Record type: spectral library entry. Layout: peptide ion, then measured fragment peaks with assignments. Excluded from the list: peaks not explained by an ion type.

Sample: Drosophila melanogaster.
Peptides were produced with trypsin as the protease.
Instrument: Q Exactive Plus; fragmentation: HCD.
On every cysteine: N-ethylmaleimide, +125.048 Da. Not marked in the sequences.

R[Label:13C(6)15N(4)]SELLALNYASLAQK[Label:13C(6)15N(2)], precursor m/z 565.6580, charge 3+
136.076 (475) "Imm-Y"
137.117 (53) "y1-18"
155.127 (76) "y1"
157.134 (75) "int. LA-28"
185.128 (69) "int. LA"
200.103 (38) "int. AQ"
200.139 (37) "int. LN-28"
201.124 (47) "int. SL"
207.113 (45) "int. YA-28"
228.135 (121) "int. LN"
235.108 (26) "int. YA"
250.119 (109) "int. NY-28"
265.175 (39) "y2-18"
266.159 (72) "y2-17"
272.160 (28) "int. ASL"
278.113 (42) "int. NY"
283.186 (80) "y2"
305.183 (44) "b5^2"
340.702 (86) "b6^2"
354.223 (138) "y3"
383.191 (44) "b3"
397.244 (36) "b7^2"
467.307 (89) "y4"
496.275 (223) "b4"
535.797 (96) "b9^2"
554.340 (420) "y5"
581.364 (43) "a5"
609.360 (410) "b5"
625.376 (482) "y6"
652.403 (105) "a6"
680.397 (1000) "b6"
765.485 (73) "a7"
788.439 (278) "y7"
793.480 (263) "b7"
885.457 (107) "y8-17"
902.482 (289) "y8"
907.524 (378) "b8"
998.539 (43) "y9-17"
1015.566 (43) "y9"
1070.586 (28) "b9"
Probability: 99%